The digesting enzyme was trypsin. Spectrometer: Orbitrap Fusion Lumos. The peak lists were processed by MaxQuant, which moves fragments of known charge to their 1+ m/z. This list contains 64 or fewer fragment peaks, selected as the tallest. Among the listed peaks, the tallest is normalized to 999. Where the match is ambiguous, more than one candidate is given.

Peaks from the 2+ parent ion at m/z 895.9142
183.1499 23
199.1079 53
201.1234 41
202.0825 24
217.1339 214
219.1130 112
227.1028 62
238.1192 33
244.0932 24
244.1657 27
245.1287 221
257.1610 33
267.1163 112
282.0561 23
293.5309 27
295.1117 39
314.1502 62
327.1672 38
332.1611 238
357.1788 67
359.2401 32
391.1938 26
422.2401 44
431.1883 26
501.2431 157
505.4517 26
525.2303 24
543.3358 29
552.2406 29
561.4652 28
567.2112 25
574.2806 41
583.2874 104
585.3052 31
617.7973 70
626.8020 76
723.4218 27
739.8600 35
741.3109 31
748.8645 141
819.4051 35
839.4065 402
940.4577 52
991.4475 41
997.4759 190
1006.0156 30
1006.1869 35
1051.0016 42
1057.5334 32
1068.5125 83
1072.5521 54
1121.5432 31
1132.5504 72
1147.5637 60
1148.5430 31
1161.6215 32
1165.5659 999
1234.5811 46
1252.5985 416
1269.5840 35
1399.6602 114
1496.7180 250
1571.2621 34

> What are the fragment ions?
391.1938	y3 +TDR
839.4065	y7
940.4577	y8 +T
997.4759	y9 +G
1068.5125	y10 +A
1165.5659	y11 +P
583.2874	y11(2+)
1252.5985	y12 +S
626.8020	y12(2+)
1399.6602	y13 +F
1496.7180	y14 +P
748.8645	y14(2+)
295.1117	b2 +YM
1147.5637	y11-H2O
1148.5430	y11-NH3
574.2806	y11-H2O(2+)
1234.5811	y12-H2O
617.7973	y12-H2O(2+)
739.8600	y14-H2O(2+)
267.1163	a2
199.1079	internal-TP
217.1339	internal-PF-CO
245.1287	internal-PF
314.1502	internal-PFS-H2O
327.1672	internal-PAGT
332.1611	internal-PFS

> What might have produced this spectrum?
YMPFSPAGTPFGFTDR - 0.99

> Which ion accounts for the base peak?
m/z 1165.5659 is labelled y11, which refers to the last 11 residues (PAGTPFGFTDR), charge 1+.

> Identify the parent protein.
DNA polymerase alpha-binding protein (CTF4, Q01454), residues 476 to 491.

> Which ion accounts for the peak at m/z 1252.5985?
The ion observed at m/z 1252.5985 is y12. It represents the last 12 residues (SPAGTPFGFTDR), charge 1+.

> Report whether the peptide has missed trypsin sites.
No.